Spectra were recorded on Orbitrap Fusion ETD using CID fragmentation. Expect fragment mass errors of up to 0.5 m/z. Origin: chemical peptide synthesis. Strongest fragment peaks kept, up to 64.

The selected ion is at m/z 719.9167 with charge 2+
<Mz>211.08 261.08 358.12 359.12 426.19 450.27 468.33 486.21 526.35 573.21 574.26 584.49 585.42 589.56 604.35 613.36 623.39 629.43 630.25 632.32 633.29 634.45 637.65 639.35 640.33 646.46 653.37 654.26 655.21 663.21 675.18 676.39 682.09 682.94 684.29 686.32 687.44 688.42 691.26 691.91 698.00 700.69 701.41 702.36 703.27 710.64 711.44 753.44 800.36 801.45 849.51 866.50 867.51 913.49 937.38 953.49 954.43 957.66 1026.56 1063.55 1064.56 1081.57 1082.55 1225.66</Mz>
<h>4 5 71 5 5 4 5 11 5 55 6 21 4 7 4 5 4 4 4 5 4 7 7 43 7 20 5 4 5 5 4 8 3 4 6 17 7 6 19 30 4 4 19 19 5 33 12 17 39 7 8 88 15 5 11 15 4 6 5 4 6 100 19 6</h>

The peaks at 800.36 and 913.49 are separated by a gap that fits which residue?
The spacing comes out at 113.13. That corresponds to leucine or isoleucine (L/I), residue mass 113.08.

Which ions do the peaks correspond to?
* 261.08 = y2 +LE
* 358.12 = y3 +P
* 486.21 = y4 +Q
* 573.21 = y5 +S
* 686.32 = y6 +I
* 800.36 = y7 +N
* 913.49 = y8 +L
* 1026.56 = y9 +L
* 1225.66 = y11 +AK
* 613.36 = y11 2+
* 526.35 = b5
* 639.35 = b6 +L
* 753.44 = b7 +N
* 866.50 = b8 +I
* 953.49 = b9 +S
* 1081.57 = b10 +Q
* 646.46 = b12 2+ +PL
* 849.51 = b8-NH3
* 1063.55 = b10-H2O
* 1064.56 = b10-NH3
* 710.64 = precursor-H2O 2+
* 359.12 = y3 M+1
* 574.26 = y5 M+1
* 640.33 = b6 M+1
* 687.44 = y6 M+1
* 801.45 = y7 M+1
* 867.51 = b8 M+1
* 954.43 = b9 M+1
* 1082.55 = b10 M+1

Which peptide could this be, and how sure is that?
NVAKLLNISQPLE (confidence 0.99)